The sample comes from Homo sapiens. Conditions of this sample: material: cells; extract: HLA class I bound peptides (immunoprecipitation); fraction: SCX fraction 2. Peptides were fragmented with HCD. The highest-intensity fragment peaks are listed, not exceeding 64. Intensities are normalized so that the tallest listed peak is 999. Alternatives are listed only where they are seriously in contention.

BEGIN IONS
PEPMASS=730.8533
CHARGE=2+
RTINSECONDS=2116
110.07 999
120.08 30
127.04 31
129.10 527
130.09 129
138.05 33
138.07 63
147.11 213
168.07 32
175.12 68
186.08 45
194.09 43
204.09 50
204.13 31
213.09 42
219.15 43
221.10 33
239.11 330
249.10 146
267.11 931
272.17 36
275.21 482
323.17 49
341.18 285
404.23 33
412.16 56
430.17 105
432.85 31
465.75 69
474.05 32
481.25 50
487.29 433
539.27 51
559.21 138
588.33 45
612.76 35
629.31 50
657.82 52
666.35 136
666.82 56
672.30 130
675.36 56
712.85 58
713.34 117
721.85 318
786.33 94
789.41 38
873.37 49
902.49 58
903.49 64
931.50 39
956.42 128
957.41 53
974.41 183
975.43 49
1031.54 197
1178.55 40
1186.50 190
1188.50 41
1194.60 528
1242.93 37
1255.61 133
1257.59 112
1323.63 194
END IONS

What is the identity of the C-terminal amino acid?
Lysine [K].

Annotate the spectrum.
147.11 (y1 +K) | 275.21 (y2 +K) | 487.29 (y4 +PD) | 588.33 (y5 +T) | 675.36 (y6 +S) | 789.41 (y7 +N) | 902.49 (y8 +L) | 1031.54 (y9 +E) | 1194.60 (y10 +Y) | 1323.63 (y11 +E) | 267.11 (b2 +HE) | 430.17 (b3 +Y) | 559.21 (b4 +E) | 672.30 (b5 +L) | 786.33 (b6 +N) | 873.37 (b7 +S) | 974.41 (b8 +T) | 1186.50 (b10 +PD) | 129.10 (y1-H2O) | 130.09 (y1-NH3) | 249.10 (b2-H2O) | 412.16 (b3-H2O) | 956.42 (b8-H2O) | 957.41 (b8-NH3) | 239.11 (a2) | 721.85 (prec-H2O(2+)) | 213.09 (int. PD) | 341.18 (int. PDK) | 110.07 (imm(H)) | 903.49 (y8 isotope)

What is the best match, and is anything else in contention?
HEYELNSTPDKK
Probability correct: 0.99

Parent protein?
Protein TASOR (TASOR, Q9UK61), residues 812 to 823.